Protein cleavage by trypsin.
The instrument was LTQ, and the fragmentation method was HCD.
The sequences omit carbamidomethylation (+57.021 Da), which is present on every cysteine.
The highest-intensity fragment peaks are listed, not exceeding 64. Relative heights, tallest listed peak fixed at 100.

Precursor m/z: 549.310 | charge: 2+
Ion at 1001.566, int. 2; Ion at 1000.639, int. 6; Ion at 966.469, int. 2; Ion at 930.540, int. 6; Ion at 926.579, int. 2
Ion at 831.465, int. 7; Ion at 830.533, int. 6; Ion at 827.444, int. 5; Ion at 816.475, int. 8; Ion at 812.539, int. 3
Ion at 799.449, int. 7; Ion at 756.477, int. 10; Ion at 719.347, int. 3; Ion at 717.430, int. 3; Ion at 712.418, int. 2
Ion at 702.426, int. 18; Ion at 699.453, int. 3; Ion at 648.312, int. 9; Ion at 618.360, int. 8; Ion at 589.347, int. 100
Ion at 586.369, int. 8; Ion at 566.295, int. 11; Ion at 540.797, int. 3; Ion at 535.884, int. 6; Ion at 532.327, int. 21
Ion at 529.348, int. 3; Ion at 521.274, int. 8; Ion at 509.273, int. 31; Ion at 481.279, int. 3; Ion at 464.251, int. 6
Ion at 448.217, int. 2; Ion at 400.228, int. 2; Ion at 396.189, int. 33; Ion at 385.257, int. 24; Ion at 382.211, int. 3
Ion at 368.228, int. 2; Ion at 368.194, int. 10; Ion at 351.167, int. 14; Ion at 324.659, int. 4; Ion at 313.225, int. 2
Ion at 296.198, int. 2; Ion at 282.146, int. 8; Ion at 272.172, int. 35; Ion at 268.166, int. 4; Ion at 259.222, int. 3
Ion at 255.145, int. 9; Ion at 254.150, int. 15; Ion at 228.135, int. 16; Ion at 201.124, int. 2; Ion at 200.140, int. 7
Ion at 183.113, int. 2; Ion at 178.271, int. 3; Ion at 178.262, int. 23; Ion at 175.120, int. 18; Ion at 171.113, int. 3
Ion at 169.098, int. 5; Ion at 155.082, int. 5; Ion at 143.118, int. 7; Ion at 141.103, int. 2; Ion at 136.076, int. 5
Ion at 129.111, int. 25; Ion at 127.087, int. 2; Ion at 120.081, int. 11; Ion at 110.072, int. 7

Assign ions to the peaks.
immonium F = 120.081; internal GI-CO = 143.118; internal GI = 171.113; y1+ = 175.120; internal IN-CO = 200.140; internal IN = 228.135; a3+ = 254.150; y2-NH3+ = 255.145; y2+ = 272.172; b3+ = 282.146; a4+ = 368.194; y3-NH3+ = 368.228; y3+ = 385.257; b4+ = 396.189; y7-NH3++ = 400.228; a5+ = 481.279; b5+ = 509.273; y4+ = 532.327; parent-NH3++ = 540.797; b6+ = 566.295; y5+ = 589.347; y6+ = 702.426; y7-NH3+ = 799.449; y7+ = 816.475

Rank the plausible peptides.
1) [Gln->pyro-Glu]-QGINLGFLPR | confident, 99%

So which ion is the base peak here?
Identity of m/z 589.347: y5+ - the last 5 residues (GFLPR), charge 1+.

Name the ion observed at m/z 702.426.
The peak at m/z 702.426 belongs to y6+, i.e. the last 6 residues (LGFLPR), charge 1+.

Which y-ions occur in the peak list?
y1, y2, y3, y4, y5, y6 and y7.